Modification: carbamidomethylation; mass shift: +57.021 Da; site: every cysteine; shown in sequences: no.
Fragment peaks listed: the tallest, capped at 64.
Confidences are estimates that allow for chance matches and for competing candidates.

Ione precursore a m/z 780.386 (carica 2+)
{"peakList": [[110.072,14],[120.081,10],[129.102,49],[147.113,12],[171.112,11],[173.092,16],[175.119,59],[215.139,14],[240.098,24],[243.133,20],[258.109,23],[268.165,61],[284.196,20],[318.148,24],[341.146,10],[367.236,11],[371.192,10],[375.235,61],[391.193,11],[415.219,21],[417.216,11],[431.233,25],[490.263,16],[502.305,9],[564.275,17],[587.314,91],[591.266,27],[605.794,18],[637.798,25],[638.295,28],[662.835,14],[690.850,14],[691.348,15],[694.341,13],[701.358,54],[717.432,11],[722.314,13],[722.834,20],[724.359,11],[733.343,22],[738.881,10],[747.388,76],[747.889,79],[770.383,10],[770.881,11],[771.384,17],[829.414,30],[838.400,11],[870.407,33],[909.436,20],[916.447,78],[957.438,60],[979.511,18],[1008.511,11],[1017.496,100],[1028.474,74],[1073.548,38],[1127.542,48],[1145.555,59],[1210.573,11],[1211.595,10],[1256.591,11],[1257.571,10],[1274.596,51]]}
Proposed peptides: {"ATIEQTSQNPDSLR": 0.99}
Theoretical neutral mass: 1558.7587 Da | Share of listed intensity explained: 53% | Cleavages seen: 11 of 13 | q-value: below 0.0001 | Observed mass: 1558.757 Da | Stretches of unproven order: A1-T2, S12-L13
Labelled peaks: b_2 at 173.09; y_1 at 175.12; internal TI at 215.14; internal EQ-H2O at 240.10; internal IE at 243.13; internal EQ at 258.11; b_3-H2O at 268.17; internal IEQ at 371.19; y_3 at 375.24; b_4 at 415.22; y_4 at 490.26; y_10-H2O++ at 564.28; y_5 at 587.31; y_11++ at 637.80; y_11++ isotope at 638.30; y_12++ at 694.34; y_6 at 701.36; p-H2O++ at 771.38; y_7 at 829.41; y_8 at 916.45; y_9 at 1017.50; y_10-H2O at 1127.54; y_10 at 1145.56; y_11-H2O at 1256.59; y_11-NH3 at 1257.57; y_11 at 1274.60
Probable second peptide in the scan: IGIM(ox)VASHNEDTVR (2+), giving b_2 at 171.11; b_3 at 284.20; b_4 at 431.23; y_6 at 733.34; y_7 at 870.41; y_8 at 957.44; y_9 at 1028.47

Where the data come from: The sample comes from Nasonia vitripennis. The peptides come from proteins digested with trypsin. The instrument used was Q Exactive HF.